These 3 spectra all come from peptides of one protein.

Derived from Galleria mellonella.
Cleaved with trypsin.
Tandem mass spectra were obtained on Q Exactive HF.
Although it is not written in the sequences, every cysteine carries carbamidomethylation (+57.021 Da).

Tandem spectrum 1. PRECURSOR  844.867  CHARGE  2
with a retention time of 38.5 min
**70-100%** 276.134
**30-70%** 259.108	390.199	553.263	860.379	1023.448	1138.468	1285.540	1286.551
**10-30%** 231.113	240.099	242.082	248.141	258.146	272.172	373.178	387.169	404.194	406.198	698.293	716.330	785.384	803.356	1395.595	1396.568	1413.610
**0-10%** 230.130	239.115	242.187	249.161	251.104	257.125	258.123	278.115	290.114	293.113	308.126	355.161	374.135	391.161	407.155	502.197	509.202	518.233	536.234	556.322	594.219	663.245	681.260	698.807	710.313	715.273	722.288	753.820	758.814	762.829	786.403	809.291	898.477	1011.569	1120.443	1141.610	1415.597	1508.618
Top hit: FQQFDYGSYYNEK (prob. 0.99)
Assigned peaks: a(2) = 248.141; internal SY = 251.104; internal QQ = 257.125; b(2)-H2O = 258.123; y(2)-H2O = 258.146; b(2)-NH3 = 259.108; b(2) = 276.134; internal YN = 278.115; internal YGS-H2O = 290.114; internal YGS = 308.126; y(3)-NH3 = 373.178; b(3)-NH3 = 387.169; y(3) = 390.199; internal QFD = 391.161; b(3) = 404.194; internal YNE = 407.155; y(4)-NH3 = 536.234; y(4) = 553.263; y(11)-H2O++ = 698.293; y(5) = 716.330; y(12)-NH3++ = 762.829; y(6) = 803.356; y(7) = 860.379; y(8) = 1023.448; y(9) = 1138.468; y(10) = 1285.540; y(10) isotope = 1286.551; y(11)-H2O = 1395.595; b(11)-NH3 = 1396.568; y(11) = 1413.610

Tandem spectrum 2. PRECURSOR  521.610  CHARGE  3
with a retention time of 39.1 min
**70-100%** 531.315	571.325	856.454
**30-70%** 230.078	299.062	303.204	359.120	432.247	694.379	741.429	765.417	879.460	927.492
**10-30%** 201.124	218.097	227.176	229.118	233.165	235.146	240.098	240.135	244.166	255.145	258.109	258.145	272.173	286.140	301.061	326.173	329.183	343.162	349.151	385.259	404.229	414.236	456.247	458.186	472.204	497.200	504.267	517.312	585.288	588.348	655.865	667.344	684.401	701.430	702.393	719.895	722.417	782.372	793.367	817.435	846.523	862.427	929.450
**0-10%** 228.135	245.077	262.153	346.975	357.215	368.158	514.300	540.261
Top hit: IINDEVNAYVEGVK (prob. 0.99)
Assigned peaks: b(2) = 227.176; internal VEG = 286.140; y(3) = 303.204; internal IND = 343.162; internal NAY = 349.151; internal NDE = 359.120; y(4)-H2O = 414.236; y(4) = 432.247; b(4) = 456.247; internal NDEV = 458.186; internal INDE = 472.204; y(5) = 531.315; b(5) = 585.288; y(6) = 694.379; y(7) = 765.417; y(8)-NH3 = 862.427; y(8) = 879.460

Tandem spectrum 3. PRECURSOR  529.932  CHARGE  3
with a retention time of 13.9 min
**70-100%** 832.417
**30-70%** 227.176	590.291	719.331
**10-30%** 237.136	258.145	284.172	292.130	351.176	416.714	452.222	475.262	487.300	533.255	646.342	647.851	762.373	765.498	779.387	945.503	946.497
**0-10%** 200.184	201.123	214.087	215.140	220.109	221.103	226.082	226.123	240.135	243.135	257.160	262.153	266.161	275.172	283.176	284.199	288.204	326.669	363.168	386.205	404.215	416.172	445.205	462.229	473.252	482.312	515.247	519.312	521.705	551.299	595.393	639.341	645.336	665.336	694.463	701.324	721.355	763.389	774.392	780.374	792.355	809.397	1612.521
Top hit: VHNTVNNYLEEQK (prob. 0.99)
Assigned peaks: b(2) = 237.136; y(2)-H2O = 257.160; y(2)-NH3 = 258.145; y(2) = 275.172; b(3) = 351.176; y(3)-H2O = 386.205; y(3) = 404.215; b(4) = 452.222; y(7)++ = 462.229; y(4)-H2O = 515.247; y(4) = 533.255; b(5) = 551.299; y(5) = 646.342; b(6) = 665.336; b(7) = 779.387; y(6) = 809.397
Probably co-isolated: YQAVIVVHK (2+, m/z 528.82): y(2) = 284.172; b(2) = 292.130; b(3) = 363.168; y(4) = 482.312; y(5) = 595.393; y(6) = 694.463; y(7) = 765.498

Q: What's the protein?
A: Lipase 3-like (LOC113510451, A0A6J1W9E7).

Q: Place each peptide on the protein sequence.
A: VHNTVNNYLEEQK (62-74), IINDEVNAYVEGVK (76-89), FQQFDYGSYYNEK (390-402).

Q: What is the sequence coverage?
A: They account for 40 of the protein's 498 residues (8%).